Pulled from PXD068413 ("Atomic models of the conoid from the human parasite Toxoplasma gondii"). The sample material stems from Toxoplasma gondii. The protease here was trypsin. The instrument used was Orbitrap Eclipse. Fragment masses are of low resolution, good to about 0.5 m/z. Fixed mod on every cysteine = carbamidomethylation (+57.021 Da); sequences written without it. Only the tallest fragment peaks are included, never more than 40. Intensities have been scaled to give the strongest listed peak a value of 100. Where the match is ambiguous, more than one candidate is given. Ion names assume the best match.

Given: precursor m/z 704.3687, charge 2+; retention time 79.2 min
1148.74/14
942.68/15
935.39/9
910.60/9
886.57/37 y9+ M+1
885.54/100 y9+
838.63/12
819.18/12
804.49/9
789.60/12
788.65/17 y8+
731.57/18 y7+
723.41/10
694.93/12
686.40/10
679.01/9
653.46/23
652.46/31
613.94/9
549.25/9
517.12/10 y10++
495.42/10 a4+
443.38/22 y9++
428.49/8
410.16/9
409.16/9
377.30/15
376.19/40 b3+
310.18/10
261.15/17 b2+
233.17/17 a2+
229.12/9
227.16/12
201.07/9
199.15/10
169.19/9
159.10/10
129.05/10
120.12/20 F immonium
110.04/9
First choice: LFDFPGPATSLSR
Certainty: very likely, 90%
Other contenders: nothing close
Modified residues: none; Mass error: +2.4 ppm; Cleavages seen: 5 of 12; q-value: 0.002; Species: Toxoplasma gondii; Stretches of unproven order: L1-F2, P7-R13